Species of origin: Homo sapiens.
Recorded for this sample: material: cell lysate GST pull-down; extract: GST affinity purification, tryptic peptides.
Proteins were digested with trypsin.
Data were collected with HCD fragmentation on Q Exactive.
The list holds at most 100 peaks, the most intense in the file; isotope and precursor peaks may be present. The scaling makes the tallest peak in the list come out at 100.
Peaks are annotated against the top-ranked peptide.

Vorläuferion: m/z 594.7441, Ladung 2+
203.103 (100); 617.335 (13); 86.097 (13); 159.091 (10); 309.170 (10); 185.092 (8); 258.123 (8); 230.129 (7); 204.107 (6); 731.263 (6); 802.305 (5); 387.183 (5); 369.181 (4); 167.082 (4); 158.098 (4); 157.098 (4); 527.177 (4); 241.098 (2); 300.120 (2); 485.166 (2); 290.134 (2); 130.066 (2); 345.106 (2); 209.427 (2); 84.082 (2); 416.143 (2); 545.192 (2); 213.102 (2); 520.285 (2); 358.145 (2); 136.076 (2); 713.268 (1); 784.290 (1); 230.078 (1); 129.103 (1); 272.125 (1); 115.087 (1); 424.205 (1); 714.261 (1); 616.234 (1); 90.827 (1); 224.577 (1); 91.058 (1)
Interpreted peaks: y2 +PS at 203.103; y3 +S at 290.134; y4 +P at 387.183; b2 +WA at 258.123; b6 at 616.234; b7 +D at 731.263; b8 +A at 802.305; y2-H2O at 185.092; y3-H2O at 272.125; y4-H2O at 369.181; b8-H2O at 784.290; a2 at 230.129; DGG internal at 230.078; DGGD internal at 345.106; imm(W) at 159.091; y2 13C at 204.107
Peptide matches:
  WAEDGGDAPSPS	0.99
PTMs: none; Precursor error: +0.5 ppm; Matched intensity: 67%; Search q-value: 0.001; Protein match: Prolyl hydroxylase EGLN2 (EGLN2, Q96KS0); Protein's organism: Homo sapiens; Observed mass: 1187.474 Da; Cleavage: one end was not made by the enzyme